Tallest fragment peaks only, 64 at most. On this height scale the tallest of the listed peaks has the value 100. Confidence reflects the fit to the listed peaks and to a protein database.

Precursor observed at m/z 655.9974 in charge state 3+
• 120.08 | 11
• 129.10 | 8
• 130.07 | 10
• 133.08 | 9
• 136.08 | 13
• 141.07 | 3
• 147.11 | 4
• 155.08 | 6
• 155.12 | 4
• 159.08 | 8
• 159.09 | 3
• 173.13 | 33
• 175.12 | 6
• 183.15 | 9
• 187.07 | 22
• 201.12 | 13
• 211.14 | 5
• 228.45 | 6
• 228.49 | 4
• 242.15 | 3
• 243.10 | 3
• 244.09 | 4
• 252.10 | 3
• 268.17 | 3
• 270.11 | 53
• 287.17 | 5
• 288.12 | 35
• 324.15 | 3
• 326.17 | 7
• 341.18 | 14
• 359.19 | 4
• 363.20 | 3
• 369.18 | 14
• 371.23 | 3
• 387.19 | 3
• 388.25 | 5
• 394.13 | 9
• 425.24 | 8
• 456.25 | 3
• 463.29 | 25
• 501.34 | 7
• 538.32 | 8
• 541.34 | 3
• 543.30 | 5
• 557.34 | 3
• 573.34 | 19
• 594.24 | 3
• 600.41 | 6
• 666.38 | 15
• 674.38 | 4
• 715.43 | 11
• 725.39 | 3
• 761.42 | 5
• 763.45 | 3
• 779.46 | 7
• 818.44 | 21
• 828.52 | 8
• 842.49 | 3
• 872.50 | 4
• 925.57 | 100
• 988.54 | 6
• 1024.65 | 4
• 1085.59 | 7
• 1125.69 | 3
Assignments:
| m/z | ion |
|---|---|
| 175.12 | y1 +R |
| 363.20 | y3 +TS |
| 573.34 | y5 +PL |
| 287.17 | y5 2+ |
| 674.38 | y6 +T |
| 761.42 | y7 +S |
| 818.44 | y8 +G |
| 988.54 | y10 +GL |
| 1085.59 | y11 +P |
| 543.30 | y11 2+ |
| 201.12 | b2 +SI |
| 594.24 | b5 +YDD |
| 173.13 | a2 |
| 268.17 | int PGL |
| 359.19 | int LGST |
| 394.13 | int YDD |
| 136.08 | immonium Y |
Candidate peptides:
1. SIYDDISSPGLGSTPLTSR, probability 0.99
PTMs: none; Elemental formula: C84H136N22O32; Precursor error: +0.6 ppm; Share of listed intensity explained: 25%; Order taken from the database: S1-I2, Y3-D5, I6-S8, G10-L11, P15-L16, T17-S18
Likely also present: GETVPLDVLQIK (2+, m/z 656.38): y1 147.11, b2 187.07, b3 288.12, b4 387.19, y3 388.25, y4 501.34, y5 600.41, y6 715.43, y7 828.52, y8 925.57, y10 1125.69

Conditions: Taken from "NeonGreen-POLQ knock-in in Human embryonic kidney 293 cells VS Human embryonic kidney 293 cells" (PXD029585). Sample organism: Homo sapiens. The sample: strain: HEK-293T; material: nuclear extract; extract: mNeonGreen-Trap immunoprecipitation. Digestion: trypsin. Peptides were fragmented with HCD and the spectra were recorded on Orbitrap Exploris 480.